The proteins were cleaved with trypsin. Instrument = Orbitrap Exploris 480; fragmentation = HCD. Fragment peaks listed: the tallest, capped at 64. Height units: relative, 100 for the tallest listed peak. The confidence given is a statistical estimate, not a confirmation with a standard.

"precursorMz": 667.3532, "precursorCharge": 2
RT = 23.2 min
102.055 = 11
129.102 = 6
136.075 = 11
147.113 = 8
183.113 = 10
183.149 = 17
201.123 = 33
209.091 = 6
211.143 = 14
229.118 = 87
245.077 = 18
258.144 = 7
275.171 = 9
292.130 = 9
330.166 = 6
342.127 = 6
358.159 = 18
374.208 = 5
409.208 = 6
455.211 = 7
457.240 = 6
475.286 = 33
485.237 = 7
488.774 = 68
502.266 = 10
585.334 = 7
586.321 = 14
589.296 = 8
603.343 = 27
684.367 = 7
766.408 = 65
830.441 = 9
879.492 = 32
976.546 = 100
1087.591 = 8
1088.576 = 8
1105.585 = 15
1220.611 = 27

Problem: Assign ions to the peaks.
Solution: 976.546 [y(8)] | 229.118 [b(2)] | 488.774 [y(8) 2+] | 766.408 [y(6)] | 201.123 [a(2)] | 475.286 [y(4)] | 879.492 [y(7)] | 603.343 [y(5)] | 1220.611 [y(10)] | 358.159 [b(3)] | 245.077 [int(DE)] | 183.149 [int(PL-CO)] | 1105.585 [y(9)] | 586.321 [y(5)-NH3] | 211.143 [int(PL)] | 136.075 [immonium Y] | 102.055 [immonium E] | 502.266 [int(PLYQ)] | 275.171 [y(2)] | 292.130 [int(YQ)] | 147.113 [y(1)] | 589.296 [int(PLYQS)] | 585.334 [y(5)-H2O] | 258.144 [y(2)-NH3] | 455.211 [b(4)] | 129.102 [y(1)-H2O] | 330.166 [a(3)] | 457.240 [int(QSLQ)] | 342.127 [int(DEP)] | 374.208 [int(PLY)]

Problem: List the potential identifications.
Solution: IDEPLYQSLQK (prob. 99%)

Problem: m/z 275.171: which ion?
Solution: The identity of the m/z 275.171 peak is y(2): the last 2 residues (QK), charge 1+.

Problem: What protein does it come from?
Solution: Uncharacterized protein (CPZ25_000150, A0A4P9CD32), residues 39 to 49.

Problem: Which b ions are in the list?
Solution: b2, b3 and b4.